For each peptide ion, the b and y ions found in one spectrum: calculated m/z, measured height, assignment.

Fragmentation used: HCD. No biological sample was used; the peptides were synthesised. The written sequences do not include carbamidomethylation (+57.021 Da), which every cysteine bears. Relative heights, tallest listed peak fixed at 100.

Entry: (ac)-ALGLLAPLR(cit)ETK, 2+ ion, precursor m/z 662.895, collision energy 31
147.11	3	y1
227.14	19	b2
248.16	2	y2
284.16	100	b3
372.72	2	y6++
377.20	4	y3
397.24	49	b4
510.33	14	b5
534.29	3	y4
744.43	36	y6
815.46	33	y7
928.55	25	y8
1041.63	2	y9
1098.65	6	y10

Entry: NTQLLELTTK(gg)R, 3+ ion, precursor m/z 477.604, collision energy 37
175.12	29	y1
216.10	15	b2
310.18	2	y4++
344.16	18	b3
417.26	16	y2
457.24	20	b4
518.30	64	y3
570.32	4	b5
619.35	100	y4
699.37	2	b6
732.44	48	y5
861.48	35	y6
974.56	17	y7
1087.65	4	y8

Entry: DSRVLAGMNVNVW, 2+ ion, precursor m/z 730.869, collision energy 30
205.10	77	y1
304.17	38	y2
350.19	2	b7++
359.17	10	b3
415.71	10	b8++
418.21	5	y3
458.24	12	b4
472.73	56	b9++
517.28	2	y4
522.27	67	b10++
571.32	52	b5
579.29	13	b11++
628.82	91	b12++
631.32	1	y5
642.36	48	b6
699.38	29	b7
830.42	58	b8
944.46	100	b9
1043.53	53	b10
1157.57	91	b11
1256.64	39	b12

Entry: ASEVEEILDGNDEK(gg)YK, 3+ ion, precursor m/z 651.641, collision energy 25
147.11	11	y1
159.08	49	b2
288.12	39	b3
310.18	20	y2
341.18	3	y4++
387.19	20	b4
455.72	6	y6++
484.23	16	y7++
516.23	10	b5
541.74	26	y8++
552.31	13	y3
598.28	44	y9++
645.27	24	b6
654.83	39	y10++
681.36	17	y4
719.35	37	y11++
758.36	22	b7
783.87	96	y12++
796.38	25	y5
833.40	100	y13++
871.44	5	b8
897.92	73	y14++
910.43	16	y6
941.44	34	y15++
967.45	55	y7
986.47	3	b9
1082.47	96	y8
1195.56	60	y9
1308.64	10	y10
1437.69	4	y11

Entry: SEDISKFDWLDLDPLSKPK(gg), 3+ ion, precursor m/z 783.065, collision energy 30
217.08	14	b2
261.16	3	y1
332.11	27	b3
358.21	51	y2
392.24	68	y6++
445.19	6	b4
449.75	6	y7++
486.30	10	y3
532.22	4	b5
554.75	3	b9++
573.34	30	y4
611.29	3	b10++
660.32	4	b6
668.81	8	b11++
686.42	14	y5
725.35	1	b12++
783.47	100	y6
807.39	5	b7
898.50	23	y7
908.49	2	y14++
922.42	13	b8
952.00	3	y15++
1008.54	1	y16++
1011.58	4	y8
1066.06	2	y17++
1108.49	14	b9
1126.61	8	y9
1221.58	5	b10
1336.61	15	b11
1449.69	1	b12
1564.72	8	b13

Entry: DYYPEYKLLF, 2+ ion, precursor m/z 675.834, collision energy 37
166.09	46	y1
279.10	100	b2
279.17	17	y2
392.25	1	y3
442.16	7	b3
455.26	31	y7++
520.35	16	y4
539.21	1	b4
668.26	2	b5
683.41	11	y5
812.46	5	y6
831.32	2	b6
909.51	10	y7
1072.50	6	b8

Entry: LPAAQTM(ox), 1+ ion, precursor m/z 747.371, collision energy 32
166.05	43	y1
211.14	42	b2
267.10	83	y2
282.18	37	b3
353.22	63	b4
395.16	33	y3
466.20	37	y4
481.28	100	b5
634.29	99	y6